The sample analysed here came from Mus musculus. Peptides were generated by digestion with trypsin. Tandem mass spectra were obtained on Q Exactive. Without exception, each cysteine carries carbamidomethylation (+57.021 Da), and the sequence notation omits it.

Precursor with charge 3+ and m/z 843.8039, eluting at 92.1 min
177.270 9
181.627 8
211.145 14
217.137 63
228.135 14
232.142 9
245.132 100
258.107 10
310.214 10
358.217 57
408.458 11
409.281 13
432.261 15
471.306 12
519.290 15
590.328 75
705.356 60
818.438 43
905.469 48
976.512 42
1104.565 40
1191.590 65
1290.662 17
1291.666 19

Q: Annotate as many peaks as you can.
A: internal LP = 211.15 | a2 = 217.14 | y2 = 232.14 | b2 = 245.13 | internal PLV = 310.21 | b3 = 358.22 | internal PLVV = 409.28 | y4 = 432.26 | b4 = 471.31 | y5 = 519.29 | y6 = 590.33 | y7 = 705.36 | y8 = 818.44 | y9 = 905.47 | y10 = 976.51 | y12 = 1104.57 | y13 = 1191.59 | y14 = 1290.66 | y14 M+1 = 1291.67

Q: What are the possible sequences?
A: MIILPLVVCSLVSGAASLDASSLGR - 0.99

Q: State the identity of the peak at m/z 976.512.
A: m/z 976.512 corresponds to y10, i.e. the last 10 residues (ASLDASSLGR), charge 1+.

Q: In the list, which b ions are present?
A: b2, b3 and b4.

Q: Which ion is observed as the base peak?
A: Ion b2 is the peak at m/z 245.132: the first 2 residues (MI), charge 1+.